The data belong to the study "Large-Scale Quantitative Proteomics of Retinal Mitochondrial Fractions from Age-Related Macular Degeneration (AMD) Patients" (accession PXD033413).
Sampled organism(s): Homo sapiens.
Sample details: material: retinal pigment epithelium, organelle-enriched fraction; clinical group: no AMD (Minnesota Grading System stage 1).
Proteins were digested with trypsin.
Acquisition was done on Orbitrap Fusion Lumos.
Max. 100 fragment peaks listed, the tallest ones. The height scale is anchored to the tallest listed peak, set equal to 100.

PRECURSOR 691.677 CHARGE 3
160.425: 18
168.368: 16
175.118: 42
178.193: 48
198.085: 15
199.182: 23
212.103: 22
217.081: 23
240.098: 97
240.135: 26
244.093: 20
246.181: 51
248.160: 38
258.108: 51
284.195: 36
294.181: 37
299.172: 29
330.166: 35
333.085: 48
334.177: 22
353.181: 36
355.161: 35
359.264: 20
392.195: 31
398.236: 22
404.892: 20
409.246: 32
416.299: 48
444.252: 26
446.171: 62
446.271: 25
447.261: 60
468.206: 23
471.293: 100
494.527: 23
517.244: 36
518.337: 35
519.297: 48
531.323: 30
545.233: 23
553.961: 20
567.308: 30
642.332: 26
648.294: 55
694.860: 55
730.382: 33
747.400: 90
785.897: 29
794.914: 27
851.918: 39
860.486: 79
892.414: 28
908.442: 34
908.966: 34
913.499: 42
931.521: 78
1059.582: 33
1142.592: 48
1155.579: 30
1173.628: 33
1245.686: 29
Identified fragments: 240.098 b2-H2O+, 747.400 y6+, 860.486 y7+, 931.521 y8+, 694.860 y13++, 258.108 b2+, 416.299 y3+, 851.918 y16++, 353.181 b3-H2O+, 330.166 internal LSE, 1173.628 y10+, 1059.582 y9+, 730.382 y14++, 531.323 y4+, 785.897 y15-NH3++, 468.206 b4-H2O+
Assignment: EQLDQAGSANQALSEDIRK [99%]
Mods: none
Elemental formula: C84H141N27O34
Theoretical neutral mass: 2072.0134 Da
Share of listed intensity explained: 34%
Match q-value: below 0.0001
Protein's organism: Homo sapiens